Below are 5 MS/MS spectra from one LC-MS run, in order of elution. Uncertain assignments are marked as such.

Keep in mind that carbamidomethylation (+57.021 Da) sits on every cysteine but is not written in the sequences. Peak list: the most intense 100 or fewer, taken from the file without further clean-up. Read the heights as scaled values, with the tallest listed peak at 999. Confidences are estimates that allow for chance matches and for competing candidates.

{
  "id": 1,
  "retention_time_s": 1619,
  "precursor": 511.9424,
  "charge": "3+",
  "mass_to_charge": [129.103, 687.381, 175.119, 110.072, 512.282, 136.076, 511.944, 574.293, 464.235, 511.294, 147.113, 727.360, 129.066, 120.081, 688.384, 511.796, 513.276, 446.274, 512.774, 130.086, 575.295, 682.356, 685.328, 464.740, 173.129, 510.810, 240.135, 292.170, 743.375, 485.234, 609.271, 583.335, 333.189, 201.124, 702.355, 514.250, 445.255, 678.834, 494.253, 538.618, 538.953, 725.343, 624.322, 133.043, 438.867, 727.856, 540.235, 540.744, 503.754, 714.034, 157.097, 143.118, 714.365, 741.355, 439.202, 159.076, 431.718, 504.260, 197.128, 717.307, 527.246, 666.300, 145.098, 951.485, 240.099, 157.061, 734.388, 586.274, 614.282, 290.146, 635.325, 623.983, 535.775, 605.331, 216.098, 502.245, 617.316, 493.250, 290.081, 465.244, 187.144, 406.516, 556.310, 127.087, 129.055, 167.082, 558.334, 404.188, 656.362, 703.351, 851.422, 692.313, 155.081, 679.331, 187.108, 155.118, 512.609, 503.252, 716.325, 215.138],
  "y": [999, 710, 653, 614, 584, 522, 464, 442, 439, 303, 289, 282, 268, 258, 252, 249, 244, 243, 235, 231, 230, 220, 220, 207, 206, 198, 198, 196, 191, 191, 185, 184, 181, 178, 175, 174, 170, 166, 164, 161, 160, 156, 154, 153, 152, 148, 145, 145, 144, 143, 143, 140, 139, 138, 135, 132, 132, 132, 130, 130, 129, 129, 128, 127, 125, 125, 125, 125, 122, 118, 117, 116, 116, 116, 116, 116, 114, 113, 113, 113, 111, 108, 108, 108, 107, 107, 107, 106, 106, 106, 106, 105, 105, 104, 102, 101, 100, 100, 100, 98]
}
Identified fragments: none made
Best candidate: not identified

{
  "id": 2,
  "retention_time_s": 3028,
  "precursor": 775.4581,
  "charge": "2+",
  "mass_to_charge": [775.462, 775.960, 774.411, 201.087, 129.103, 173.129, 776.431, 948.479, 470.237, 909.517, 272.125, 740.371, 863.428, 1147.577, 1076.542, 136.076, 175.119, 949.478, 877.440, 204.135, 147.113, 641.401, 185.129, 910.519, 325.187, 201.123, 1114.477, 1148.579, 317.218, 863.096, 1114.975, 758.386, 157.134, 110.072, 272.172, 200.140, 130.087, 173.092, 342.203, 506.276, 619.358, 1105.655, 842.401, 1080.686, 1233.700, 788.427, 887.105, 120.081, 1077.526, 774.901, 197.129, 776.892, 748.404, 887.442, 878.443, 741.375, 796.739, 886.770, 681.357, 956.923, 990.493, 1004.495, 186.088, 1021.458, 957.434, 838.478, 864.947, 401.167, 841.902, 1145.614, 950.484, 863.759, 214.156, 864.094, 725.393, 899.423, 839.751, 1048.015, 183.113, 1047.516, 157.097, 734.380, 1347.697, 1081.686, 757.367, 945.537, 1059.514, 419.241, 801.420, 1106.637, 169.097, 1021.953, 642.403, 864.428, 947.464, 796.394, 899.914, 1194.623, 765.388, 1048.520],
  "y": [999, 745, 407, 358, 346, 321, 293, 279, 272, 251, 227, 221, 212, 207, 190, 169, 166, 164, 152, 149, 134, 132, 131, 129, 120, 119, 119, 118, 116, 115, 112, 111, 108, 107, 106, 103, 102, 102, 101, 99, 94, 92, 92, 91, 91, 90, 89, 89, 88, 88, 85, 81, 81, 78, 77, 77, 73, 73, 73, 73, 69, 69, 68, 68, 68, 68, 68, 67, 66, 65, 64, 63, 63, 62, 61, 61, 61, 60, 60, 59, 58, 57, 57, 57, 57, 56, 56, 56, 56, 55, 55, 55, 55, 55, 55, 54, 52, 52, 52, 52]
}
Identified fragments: [(147.113, "y1"), (204.135, "y2"), (317.218, "y3"), (641.401, "y6"), (1080.686, "y11"), (470.237, "b4"), (725.393, "b7"), (838.478, "b8"), (909.517, "b9"), (1233.700, "b12"), (129.103, "y1-H2O"), (130.087, "y1-NH3"), (775.462, "parent²⁺"), (642.403, "y6+i"), (775.960, "parent²⁺+i"), (910.519, "b9+i"), (1081.686, "y11+i")]
Best candidate: RTPN[Deamidated]GVVLAPVQLGK
Confidence: 98%
Intensity explained: 30%

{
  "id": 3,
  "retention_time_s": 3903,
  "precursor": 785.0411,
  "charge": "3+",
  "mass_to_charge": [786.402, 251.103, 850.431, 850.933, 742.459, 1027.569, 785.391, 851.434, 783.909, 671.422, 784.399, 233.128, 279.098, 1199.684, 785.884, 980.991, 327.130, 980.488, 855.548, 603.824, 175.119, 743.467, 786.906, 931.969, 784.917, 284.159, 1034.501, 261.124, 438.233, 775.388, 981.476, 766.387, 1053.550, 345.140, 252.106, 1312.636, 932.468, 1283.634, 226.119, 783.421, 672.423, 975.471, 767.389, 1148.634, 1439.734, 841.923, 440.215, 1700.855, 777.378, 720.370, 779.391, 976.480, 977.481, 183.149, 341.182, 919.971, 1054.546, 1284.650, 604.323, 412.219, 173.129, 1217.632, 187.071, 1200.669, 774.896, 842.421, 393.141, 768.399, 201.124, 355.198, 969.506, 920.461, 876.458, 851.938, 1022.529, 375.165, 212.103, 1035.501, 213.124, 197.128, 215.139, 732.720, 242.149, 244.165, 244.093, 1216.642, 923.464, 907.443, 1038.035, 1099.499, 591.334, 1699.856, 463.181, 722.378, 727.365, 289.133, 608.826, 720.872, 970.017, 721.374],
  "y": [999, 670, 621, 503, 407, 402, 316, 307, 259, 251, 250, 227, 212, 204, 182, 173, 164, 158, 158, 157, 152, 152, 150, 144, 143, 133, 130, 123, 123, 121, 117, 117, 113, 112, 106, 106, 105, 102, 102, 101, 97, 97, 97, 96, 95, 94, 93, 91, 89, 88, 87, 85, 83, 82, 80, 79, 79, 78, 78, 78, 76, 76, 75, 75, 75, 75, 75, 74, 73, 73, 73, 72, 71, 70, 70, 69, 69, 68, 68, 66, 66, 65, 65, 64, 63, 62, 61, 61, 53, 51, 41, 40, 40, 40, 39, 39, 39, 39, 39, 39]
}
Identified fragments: [(1053.550, "y9"), (1439.734, "y13"), (720.370, "y13²⁺"), (1699.856, "y15"), (850.431, "y15²⁺"), (931.969, "y16²⁺"), (980.488, "y17²⁺"), (279.098, "b2"), (393.141, "b3"), (1148.634, "y10-H2O"), (841.923, "y15-NH3²⁺"), (923.464, "y16-NH3²⁺"), (251.103, "a2"), (375.165, "int. YNP"), (463.181, "int. PYSD"), (252.106, "a2+i"), (720.872, "y13²⁺+i"), (721.374, "y13²⁺+2i"), (842.421, "y15-NH3²⁺+i"), (850.933, "y15²⁺+i"), (851.434, "y15²⁺+2i"), (851.938, "y15²⁺+3i"), (932.468, "y16²⁺+i"), (980.991, "y17²⁺+i"), (1054.546, "y9+i"), (1700.855, "y15+i")]
Best candidate: DYNPYPYSDAINTYDKTALK via the M+1 peak
Confidence: 90%
Intensity explained: 31%
Protein: CLIP-associating protein 1 (CLASP1, Q7Z460)

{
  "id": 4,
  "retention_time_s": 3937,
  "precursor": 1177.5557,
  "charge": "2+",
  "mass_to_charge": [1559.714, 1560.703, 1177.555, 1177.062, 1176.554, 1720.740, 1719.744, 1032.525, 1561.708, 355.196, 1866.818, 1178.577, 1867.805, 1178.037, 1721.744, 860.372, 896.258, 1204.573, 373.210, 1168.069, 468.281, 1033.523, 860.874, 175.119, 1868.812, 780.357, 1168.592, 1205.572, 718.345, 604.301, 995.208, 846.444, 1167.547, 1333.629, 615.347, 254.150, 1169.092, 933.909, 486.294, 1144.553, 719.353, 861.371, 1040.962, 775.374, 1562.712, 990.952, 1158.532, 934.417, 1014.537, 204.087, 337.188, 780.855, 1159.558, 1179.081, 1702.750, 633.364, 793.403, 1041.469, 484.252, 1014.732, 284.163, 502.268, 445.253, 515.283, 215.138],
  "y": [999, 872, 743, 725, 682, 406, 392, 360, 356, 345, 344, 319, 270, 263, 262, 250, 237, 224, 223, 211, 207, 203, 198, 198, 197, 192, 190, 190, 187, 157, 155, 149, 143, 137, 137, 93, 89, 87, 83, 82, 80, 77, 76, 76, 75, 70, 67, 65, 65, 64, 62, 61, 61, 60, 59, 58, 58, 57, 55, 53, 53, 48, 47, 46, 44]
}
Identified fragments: [(175.119, "y1"), (604.301, "y5"), (718.345, "y6"), (846.444, "y7"), (1032.525, "y8"), (1204.573, "y10"), (1333.629, "y11"), (1559.714, "y13"), (780.357, "y13²⁺"), (1719.744, "y14"), (860.372, "y14²⁺"), (1866.818, "y15"), (933.909, "y15²⁺"), (1040.962, "y17²⁺"), (373.210, "b4"), (486.294, "b5"), (633.364, "b6"), (793.403, "b7"), (254.150, "b3-H2O"), (355.196, "b4-H2O"), (468.281, "b5-H2O"), (615.347, "b6-H2O"), (775.374, "b7-H2O"), (1167.547, "parent-H2O²⁺"), (1176.554, "parent²⁺"), (215.138, "int. LT"), (719.353, "y6+i"), (780.855, "y13²⁺+i"), (860.874, "y14²⁺+i"), (861.371, "y14²⁺+2i"), (934.417, "y15²⁺+i"), (1033.523, "y8+i"), (1041.469, "y17²⁺+i"), (1177.062, "parent²⁺+i"), (1177.555, "parent²⁺+2i"), (1205.572, "y10+i"), (1720.740, "y14+i"), (1721.744, "y14+2i")]
Best candidate: ASLTLFCPEEGDWKNSNLDR via the M+2 peak
Confidence: 99%
Intensity explained: 68%

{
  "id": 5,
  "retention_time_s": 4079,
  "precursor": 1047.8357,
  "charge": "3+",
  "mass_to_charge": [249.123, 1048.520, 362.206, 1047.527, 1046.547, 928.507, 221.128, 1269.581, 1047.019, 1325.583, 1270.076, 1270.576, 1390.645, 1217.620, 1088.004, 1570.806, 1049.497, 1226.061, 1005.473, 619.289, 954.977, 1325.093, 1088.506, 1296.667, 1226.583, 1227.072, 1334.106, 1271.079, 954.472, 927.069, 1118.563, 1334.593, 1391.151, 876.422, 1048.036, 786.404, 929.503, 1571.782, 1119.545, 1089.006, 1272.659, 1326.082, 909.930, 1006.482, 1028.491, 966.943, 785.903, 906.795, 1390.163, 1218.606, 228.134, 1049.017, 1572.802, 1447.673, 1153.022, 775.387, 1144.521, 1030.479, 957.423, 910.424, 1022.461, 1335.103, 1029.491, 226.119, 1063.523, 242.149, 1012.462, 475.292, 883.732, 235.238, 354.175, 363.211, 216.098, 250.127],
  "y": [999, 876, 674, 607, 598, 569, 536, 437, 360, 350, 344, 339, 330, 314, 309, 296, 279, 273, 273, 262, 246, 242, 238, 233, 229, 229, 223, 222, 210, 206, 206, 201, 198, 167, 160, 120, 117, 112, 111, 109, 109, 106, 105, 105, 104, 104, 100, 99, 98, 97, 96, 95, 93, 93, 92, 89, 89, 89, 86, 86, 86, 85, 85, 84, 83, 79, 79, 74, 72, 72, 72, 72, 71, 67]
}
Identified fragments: [(619.289, "y6"), (775.387, "y7"), (876.422, "y8"), (1005.473, "y9"), (1118.563, "y10"), (1217.620, "y11"), (1570.806, "y14"), (785.903, "y14²⁺"), (966.943, "y17²⁺"), (1088.004, "y19²⁺"), (1226.061, "y21²⁺"), (1269.581, "y22²⁺"), (249.123, "b2"), (362.206, "b3"), (475.292, "b4"), (1390.163, "b23²⁺"), (1022.461, "y18-NH3²⁺"), (1325.093, "y23-NH3²⁺"), (1063.523, "b9-NH3"), (221.128, "a2"), (216.098, "int. QS"), (226.119, "int. PQ"), (228.134, "int. QV"), (242.149, "int. IQ"), (354.175, "int. PQQ"), (250.127, "b2+i"), (363.211, "b3+i"), (786.404, "y14²⁺+i"), (1006.482, "y9+i"), (1088.506, "y19²⁺+i"), (1089.006, "y19²⁺+2i"), (1270.076, "y22²⁺+i"), (1270.576, "y22²⁺+2i"), (1271.079, "y22²⁺+3i")]
Best candidate: TFIIQSFENQDSCPQQVLETRPCTGGK via the M+1 peak
Confidence: 90%
Alternative assignments: TFIIQ[Deamidated]SFENQDSCPQQVLETRPCTGGK [10%]
Intensity explained: 48%

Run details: Species in the dataset: Homo sapiens and Mus musculus. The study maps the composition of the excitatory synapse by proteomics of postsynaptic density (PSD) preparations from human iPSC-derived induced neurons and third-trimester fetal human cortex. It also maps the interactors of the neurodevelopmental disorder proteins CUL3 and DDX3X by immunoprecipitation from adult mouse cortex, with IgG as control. The sample: strain: hiPSC-derived induced neurons; material: induced neurons; time: 3 weeks; extract: postsynaptic density fraction. Peptides were produced with trypsin as the protease. The fragmentation method was HCD, and the measurements were made on Q Exactive.